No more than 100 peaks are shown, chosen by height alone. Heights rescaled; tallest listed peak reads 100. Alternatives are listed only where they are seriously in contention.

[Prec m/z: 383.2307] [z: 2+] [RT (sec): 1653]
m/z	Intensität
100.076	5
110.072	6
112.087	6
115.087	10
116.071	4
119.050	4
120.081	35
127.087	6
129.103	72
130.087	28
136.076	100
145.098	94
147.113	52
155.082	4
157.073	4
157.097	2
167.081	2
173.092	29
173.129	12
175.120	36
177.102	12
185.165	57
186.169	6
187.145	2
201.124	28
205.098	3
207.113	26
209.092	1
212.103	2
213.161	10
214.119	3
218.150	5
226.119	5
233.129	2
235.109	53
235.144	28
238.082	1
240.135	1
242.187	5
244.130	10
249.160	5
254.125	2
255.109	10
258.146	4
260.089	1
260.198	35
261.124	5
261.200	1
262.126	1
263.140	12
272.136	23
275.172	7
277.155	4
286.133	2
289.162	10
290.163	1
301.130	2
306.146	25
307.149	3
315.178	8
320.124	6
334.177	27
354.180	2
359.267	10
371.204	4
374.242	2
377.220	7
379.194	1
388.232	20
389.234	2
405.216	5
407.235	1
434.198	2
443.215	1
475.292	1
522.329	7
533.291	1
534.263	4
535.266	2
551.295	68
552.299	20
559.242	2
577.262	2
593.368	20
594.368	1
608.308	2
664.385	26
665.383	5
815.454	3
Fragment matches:
147.113 y1
260.198 y2
359.267 y3
522.329 y4
593.368 y5
173.092 b2
244.130 b3
129.103 y1-H2O
130.087 y1-NH3
242.187 y2-H2O
155.082 b2-H2O
226.119 b3-H2O
145.098 a2
306.146 int AAY
334.177 int AYV
405.216 int AAYV
136.076 imm Y
261.200 y2 13C
307.149 int AAY 13C
594.368 y5 13C
Top hit: TAAYVIK (0.95)
Chemical formula: C36H60N8O10 | Backbone bonds with an ion: 5 of 6 | From protein: Dipeptidase (HMPREF9195_01926, A0AA87NL07) | Observed mass: 764.447 Da
Probably co-isolated: GFDKEVTVGAK [z=3] - b2 205.098, y2 218.150, y3 275.172, b3 320.124, y4 374.242, y5 475.292, b5 577.262

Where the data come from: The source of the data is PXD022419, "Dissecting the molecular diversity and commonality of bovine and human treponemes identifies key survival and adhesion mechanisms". Sample details: organism: Treponema sp. T19; material: cell pellet. Protein cleavage by trypsin. The instrument was Q Exactive.